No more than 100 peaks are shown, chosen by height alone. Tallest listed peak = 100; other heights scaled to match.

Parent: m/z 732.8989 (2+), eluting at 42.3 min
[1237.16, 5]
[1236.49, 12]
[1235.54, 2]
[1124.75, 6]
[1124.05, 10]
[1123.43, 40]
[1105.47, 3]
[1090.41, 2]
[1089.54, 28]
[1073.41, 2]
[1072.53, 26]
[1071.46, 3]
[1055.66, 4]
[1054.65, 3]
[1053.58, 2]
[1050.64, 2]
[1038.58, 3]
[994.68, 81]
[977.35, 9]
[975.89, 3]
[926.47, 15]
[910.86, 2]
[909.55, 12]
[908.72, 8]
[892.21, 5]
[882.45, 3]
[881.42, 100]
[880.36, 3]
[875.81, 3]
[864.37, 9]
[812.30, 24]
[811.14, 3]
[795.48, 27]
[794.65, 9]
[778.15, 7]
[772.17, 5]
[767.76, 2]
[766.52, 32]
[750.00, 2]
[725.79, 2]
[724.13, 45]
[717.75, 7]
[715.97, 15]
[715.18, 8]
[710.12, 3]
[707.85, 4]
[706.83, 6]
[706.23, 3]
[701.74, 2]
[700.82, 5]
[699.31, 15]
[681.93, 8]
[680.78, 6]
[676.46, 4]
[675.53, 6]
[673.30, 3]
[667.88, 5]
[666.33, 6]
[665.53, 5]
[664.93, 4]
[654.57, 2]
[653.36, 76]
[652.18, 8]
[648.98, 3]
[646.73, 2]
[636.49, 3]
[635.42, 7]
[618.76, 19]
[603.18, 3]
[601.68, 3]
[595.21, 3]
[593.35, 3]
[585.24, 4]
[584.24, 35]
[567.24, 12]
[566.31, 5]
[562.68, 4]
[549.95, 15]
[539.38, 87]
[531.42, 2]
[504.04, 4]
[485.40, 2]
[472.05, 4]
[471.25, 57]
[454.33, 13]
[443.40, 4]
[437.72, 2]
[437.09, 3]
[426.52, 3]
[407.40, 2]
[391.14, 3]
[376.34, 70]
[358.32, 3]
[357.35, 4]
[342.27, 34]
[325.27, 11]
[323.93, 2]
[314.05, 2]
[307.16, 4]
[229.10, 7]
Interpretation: NNLEIDLNYK(+229.16)
Posterior probability: 0.99
Other possibilities: none
Modifications: a TMT 6/10/11-plex tag on K10 | Theoretical neutral mass: 1463.7823 Da | Precursor mass error: +0.6 ppm | Share of listed intensity explained: 73%
What each peak is: 229.10 = b2, 325.27 = b3-NH3, 342.27 = b3, 376.34 = y1, 454.33 = b4-NH3, 471.25 = b4, 539.38 = y2, 566.31 = b5-H2O, 567.24 = b5-NH3, 584.24 = b5, 585.24 = b5+i, 618.76 = y8^2, 635.42 = y3-H2O, 636.49 = y3-H2O+i, 653.36 = y3, 699.31 = b6, 724.13 = prec-H2O^2, 766.52 = y4, 795.48 = b7-NH3, 812.30 = b7, 881.42 = y5, 882.45 = y5+i, 926.47 = b8, 994.68 = y6, 1071.46 = b9-H2O, 1072.53 = b9-NH3, 1073.41 = b9-NH3+i, 1089.54 = b9, 1090.41 = b9+i, 1123.43 = y7

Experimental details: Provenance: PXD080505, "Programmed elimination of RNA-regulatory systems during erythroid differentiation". Organisms in this study: Homo sapiens and Mus musculus. Conditions of this sample: material: sorted blood reticulocytes; method: TMT multiplexed, SPS-MS3 with FAIMS; fraction: BPRP fraction 10. The proteins had been digested by trypsin. How were the ions fragmented? By CID. MS2 resolution: low (0.5 m/z tolerance).